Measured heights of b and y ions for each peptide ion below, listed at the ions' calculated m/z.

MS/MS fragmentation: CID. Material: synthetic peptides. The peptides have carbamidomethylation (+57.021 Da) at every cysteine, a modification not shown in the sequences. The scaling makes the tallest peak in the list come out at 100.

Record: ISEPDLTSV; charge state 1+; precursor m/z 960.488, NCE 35
306.166[1] y3
330.166[2] b3
419.250[1] y4
427.219[13] b4
534.277[1] y5
542.246[9] b5
631.330[100] y6
655.330[20] b6
756.377[34] b7
760.372[13] y7
843.409[19] b8
847.404[2] y8

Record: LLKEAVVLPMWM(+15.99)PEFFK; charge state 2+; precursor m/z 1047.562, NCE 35
355.270[1] b3
433.789[1] b8++
441.250[1] y3
482.315[1] b9++
484.313[3] b4
555.350[3] b5
566.254[1] y8++
570.292[1] y4
654.419[12] b6
667.345[7] y5
671.322[1] y10++
714.393[1] b12++
720.856[1] y11++
753.487[20] b7
762.919[1] b13++
770.391[1] y12++
814.380[3] y6
827.441[1] b14++
866.571[59] b8
870.430[1] y14++
900.975[3] b15++
934.478[8] y15++
963.624[2] b9
974.509[2] b16++
991.020[1] y16++
1000.460[5] y7
1094.664[3] b10
1131.500[2] y8
1228.553[100] y9
1280.744[3] b11
1341.637[38] y10
1427.779[5] b12
1440.705[21] y11
1524.832[1] b13
1539.774[6] y12
1610.811[3] y13
1653.874[1] b14
1739.854[2] y14
1800.943[1] b15
1867.948[1] y15
1948.011[1] b16

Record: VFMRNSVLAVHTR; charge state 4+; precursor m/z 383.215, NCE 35
138.413[1] y3+++
138.587[1] y2++
171.436[1] y4+++
175.119[1] y1
207.116[1] y3++
232.810[1] y6+++
247.144[8] b2
256.651[1] y4++
267.646[1] b4++
276.167[1] y2
292.169[1] y5++
294.843[1] y8+++
324.668[1] b5++
332.858[1] y9+++
348.711[6] y6++
368.184[1] b6++
398.245[2] y7++
413.226[2] y3
417.718[1] b7++
418.897[1] b11+++
428.572[100] y11+++
441.761[1] y8++
452.580[1] b12+++
474.260[1] b8++
477.594[58] y12+++
498.783[1] y9++
512.294[1] y4
534.286[1] b4
559.313[1] b10++
583.331[2] y5
627.842[1] b11++
642.354[1] y11++
648.329[1] b5
678.366[1] b12++
696.415[1] y6
735.361[1] b6
834.429[1] b7
947.513[1] b8
1018.550[1] b9

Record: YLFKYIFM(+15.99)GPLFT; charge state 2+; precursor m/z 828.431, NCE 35
267.134[11] y2
277.155[11] b2
424.223[7] b3
534.292[40] y5
552.318[15] b4
590.299[15] b9++
616.823[7] y10++
681.328[100] y6
690.357[21] y11++
695.367[28] b11++
715.381[9] b5
768.902[63] b12++
941.480[37] y8
975.534[42] b7
1104.543[21] y9
1122.569[32] b8
1232.638[21] y10
1389.728[23] b11

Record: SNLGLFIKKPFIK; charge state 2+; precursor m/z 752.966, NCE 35
260.197[16] y2
315.166[12] b3
372.188[18] b4
407.265[12] y3
437.263[12] b8++
437.300[12] y7++
485.272[29] b5
501.311[12] b9++
504.318[100] y4
510.834[16] y8++
567.376[17] y9++
595.887[48] y10++
623.371[38] b11++
632.340[92] b6
632.413[92] y5
652.429[90] y11++
679.913[45] b12++
709.450[70] y12++
760.508[32] y6
873.519[76] b8
873.592[76] y7
1001.614[63] b9
1020.660[100] y8
1098.667[6] b10
1133.745[17] y9
1190.766[34] y10
1245.735[23] b11
1303.850[6] y11
1358.819[30] b12
1417.893[1] y12

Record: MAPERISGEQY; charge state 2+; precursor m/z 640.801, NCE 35
182.081[1] y1
203.085[1] b2
293.144[3] b5++
300.138[1] b3
310.140[4] y2
393.202[1] b7++
429.180[1] b4
439.182[1] y3
486.234[2] b9++
491.235[1] y8++
496.204[4] y4
539.762[100] y9++
550.264[20] b10++
575.280[3] y10++
583.236[5] y5
585.281[3] b5
696.320[2] y6
698.365[7] b6
785.397[10] b7
842.419[2] b8
852.421[2] y7
971.461[8] b9
981.464[1] y8
1078.516[9] y9
1099.520[2] b10
1149.553[1] y10